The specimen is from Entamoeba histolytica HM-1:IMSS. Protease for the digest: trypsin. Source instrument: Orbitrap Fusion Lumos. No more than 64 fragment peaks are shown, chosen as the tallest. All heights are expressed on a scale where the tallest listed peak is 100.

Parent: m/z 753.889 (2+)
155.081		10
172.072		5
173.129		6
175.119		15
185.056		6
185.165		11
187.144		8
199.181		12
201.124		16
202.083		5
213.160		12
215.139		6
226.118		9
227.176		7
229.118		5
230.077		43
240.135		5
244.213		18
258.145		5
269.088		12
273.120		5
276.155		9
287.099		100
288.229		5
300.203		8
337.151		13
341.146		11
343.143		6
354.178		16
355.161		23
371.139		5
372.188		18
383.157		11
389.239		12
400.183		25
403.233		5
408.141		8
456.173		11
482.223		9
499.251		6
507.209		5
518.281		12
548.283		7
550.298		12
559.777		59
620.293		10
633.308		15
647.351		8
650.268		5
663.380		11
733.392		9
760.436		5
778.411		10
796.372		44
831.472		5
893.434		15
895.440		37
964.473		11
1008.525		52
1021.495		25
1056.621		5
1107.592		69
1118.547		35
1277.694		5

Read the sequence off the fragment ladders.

The precursor ion (m/z 753.889, charge 2+) has a neutral mass of 1505.763 Da.

y series, read from the C-terminus, beginning at water plus a proton (19.018):
y2 276.155: +257.137 = a gap that fits E + K, or R + T (order open)
y3 389.239: +113.084 = L/I
y4 518.281: +129.042 = E
y5 633.308: +115.027 = D
y6 796.372: +163.064 = Y
y7 895.440: +99.068 = V
y8 1008.525: +113.085 = L/I
y9 1107.592: +99.067 = V
y11 1277.694: +170.102 = a gap that fits A + V, or G + L/I (order open)
Step from the last y ion to MH+: 229.08 = a gap that fits D + N (order open)

b ladder, starting at 1.007 for a proton, read from the N-terminus:
b2 230.077: +229.070 = a gap that fits D + N (order open)
b3 287.099: +57.022 = G
b4 400.183: +113.084 = L/I
b5 499.251: +99.068 = V

Result: [229.070 Da]GLVLVYDEL[257.137 Da], incomplete where a mass is shown. Leu and Ile weigh the same, so both are written L.

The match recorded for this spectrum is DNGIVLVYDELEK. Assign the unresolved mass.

- DN: calculated 229.070, observed 229.070
- EK: calculated 257.138, observed 257.137
Whole peptide: calculated 1505.761 Da, measured 1505.763.

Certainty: high, 99%
Annotation:
276.155 y2
389.239 y3
518.281 y4
633.308 y5
796.372 y6
895.440 y7
1008.525 y8
1107.592 y9
1277.694 y11
230.077 b2
287.099 b3
400.183 b4
499.251 b5
258.145 y2-H2O
269.088 b3-H2O
383.157 b4-NH3
482.223 b5-NH3
202.083 a2
372.188 a4
172.072 int. NG
185.165 int. IV-CO
213.160 int. IV
408.141 int. YDE
507.209 int. VYDE